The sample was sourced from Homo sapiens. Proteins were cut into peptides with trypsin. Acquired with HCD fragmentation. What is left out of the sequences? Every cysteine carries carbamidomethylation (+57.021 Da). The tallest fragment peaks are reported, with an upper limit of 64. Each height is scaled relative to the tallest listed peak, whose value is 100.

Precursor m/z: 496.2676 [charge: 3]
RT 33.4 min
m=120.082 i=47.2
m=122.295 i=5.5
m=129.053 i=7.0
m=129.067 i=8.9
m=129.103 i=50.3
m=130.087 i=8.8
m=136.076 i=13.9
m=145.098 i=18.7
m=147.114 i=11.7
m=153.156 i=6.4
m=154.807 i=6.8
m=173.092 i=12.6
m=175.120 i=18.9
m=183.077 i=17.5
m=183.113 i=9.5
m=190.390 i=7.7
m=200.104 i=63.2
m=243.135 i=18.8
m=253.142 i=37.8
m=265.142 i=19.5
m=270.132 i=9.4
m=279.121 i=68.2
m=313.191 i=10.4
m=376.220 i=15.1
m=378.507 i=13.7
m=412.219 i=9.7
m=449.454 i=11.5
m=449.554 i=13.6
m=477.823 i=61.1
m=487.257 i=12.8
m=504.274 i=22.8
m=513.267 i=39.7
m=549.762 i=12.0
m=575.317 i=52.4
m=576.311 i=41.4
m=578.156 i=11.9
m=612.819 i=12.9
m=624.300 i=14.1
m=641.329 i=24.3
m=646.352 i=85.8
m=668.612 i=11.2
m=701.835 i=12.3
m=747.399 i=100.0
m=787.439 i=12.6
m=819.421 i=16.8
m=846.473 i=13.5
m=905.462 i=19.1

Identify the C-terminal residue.
Lysine [K].

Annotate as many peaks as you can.
147.114 = y1 | 376.220 = y4 | 504.274 = y5 | 575.317 = y6 | 646.352 = y7 | 747.399 = y8 | 846.473 = y9 | 200.104 = b2 | 313.191 = b3 | 513.267 = b5 | 641.329 = b6 | 129.103 = y1-H2O | 130.087 = y1-NH3 | 487.257 = y5-NH3 | 183.077 = b2-NH3 | 624.300 = b6-NH3 | 129.067 = internal-GA | 145.098 = internal-TA-CO | 173.092 = internal-TA | 243.135 = internal-LE

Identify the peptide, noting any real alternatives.
1. AQLEAQVTAAQGATK (confidence 99%)